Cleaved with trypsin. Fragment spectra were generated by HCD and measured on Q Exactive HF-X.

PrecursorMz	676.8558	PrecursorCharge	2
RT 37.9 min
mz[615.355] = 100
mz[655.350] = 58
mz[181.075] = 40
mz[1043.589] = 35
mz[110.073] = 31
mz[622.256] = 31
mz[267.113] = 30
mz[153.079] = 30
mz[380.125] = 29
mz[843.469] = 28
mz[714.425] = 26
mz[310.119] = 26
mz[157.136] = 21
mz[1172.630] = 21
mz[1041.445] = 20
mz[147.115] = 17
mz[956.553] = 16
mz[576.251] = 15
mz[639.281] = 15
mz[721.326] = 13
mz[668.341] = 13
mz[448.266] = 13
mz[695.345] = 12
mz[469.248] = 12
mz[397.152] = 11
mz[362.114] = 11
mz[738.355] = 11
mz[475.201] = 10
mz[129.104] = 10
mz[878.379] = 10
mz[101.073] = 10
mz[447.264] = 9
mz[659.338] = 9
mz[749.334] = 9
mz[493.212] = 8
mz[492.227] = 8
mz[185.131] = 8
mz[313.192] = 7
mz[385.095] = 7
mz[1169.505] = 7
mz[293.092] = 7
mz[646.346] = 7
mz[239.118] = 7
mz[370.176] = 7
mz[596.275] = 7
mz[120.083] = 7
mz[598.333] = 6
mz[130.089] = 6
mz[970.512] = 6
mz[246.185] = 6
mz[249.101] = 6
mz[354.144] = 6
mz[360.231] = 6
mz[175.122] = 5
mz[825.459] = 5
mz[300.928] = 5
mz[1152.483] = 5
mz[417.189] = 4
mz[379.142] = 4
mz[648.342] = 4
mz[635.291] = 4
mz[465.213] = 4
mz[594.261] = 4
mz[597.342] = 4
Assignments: y1 +K (147.115), y2 +V (246.185), y3 +N (360.231), y4 +S (447.264), y6 +PA (615.355), y7 +V (714.425), y8 +E (843.469), y9 +L (956.553), y10 +S (1043.589), y11 +E (1172.630), b1 +[+43.0058]-H (181.075), b2 +E (310.119), b3 +S (397.152), b5 +LE (639.281), b6 +V (738.355), y1-H2O (129.104), y1-NH3 (130.089), y6-H2O (597.342), y6-NH3 (598.333), y8-H2O (825.459), b3-H2O (379.142), b4-H2O (492.227), a1 (153.079), precursor-NH3++ (668.341), internal-PASN (370.176), internal-PASNV (469.248), immonium H (110.073)
Putative peptide: [+43.0058]-HESLEVPASNVK [probable, 90%]
Intensity explained: 54%; Bond coverage: 10 of 11; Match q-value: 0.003; Source protein: Small ribosomal subunit protein uS8 (rpsH, A0A1D2LJB2); Location: 22-33; Protein's organism: Brochothrix thermosphacta; Precursor neutral mass: 1351.697 Da